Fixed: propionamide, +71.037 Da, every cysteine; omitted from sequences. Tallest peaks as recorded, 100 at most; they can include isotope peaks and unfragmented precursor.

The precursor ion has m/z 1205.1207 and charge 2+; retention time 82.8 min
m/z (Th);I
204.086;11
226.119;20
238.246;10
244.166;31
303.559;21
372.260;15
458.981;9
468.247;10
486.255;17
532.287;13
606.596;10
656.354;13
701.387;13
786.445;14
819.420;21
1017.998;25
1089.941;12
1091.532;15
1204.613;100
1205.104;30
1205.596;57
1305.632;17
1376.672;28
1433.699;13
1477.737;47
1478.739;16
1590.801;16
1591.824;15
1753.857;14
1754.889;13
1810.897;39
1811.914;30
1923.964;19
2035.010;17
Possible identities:
  ATAIELGYLTAEQFDEWVKPK [firm]
Modifications: none; Molecular formula: C112H169N25O34; Precursor mass error: +0.2 ppm; Matched intensity: 66%; Bond coverage: 10 of 20; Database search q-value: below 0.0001; Organism: Bos taurus; Precursor neutral mass: 2408.227 Da; Residues the ladder does not order: A1-E5, E12-D15, E16-V18, P20-K21
Fragment matches: b3-H2O+ (226.119), y2+ (244.166), y3+ (372.260), b5-H2O+ (468.247), b5+ (486.255), b7+ (656.354), y6+ (786.445), b8+ (819.420), y17-H2O++ (1017.998), precursor++ (1205.104), precursor++ iso1 (1205.596), y10+ (1305.632), y11+ (1376.672), y12+ (1477.737), y12+ iso1 (1478.739), y13+ (1590.801), y14+ (1753.857), y15+ (1810.897), y15+ iso1 (1811.914), y16+ (1923.964), y17-H2O+ (2035.010)

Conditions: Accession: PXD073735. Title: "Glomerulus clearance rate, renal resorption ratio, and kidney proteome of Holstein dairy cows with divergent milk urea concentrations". Source species: Bos taurus. Sample details: strain: German Holstein; material: kidney cortex and medulla; medium: total mixed ration, 15% crude protein. Protein digestion was performed with trypsin. MS instrument: Q Exactive HF.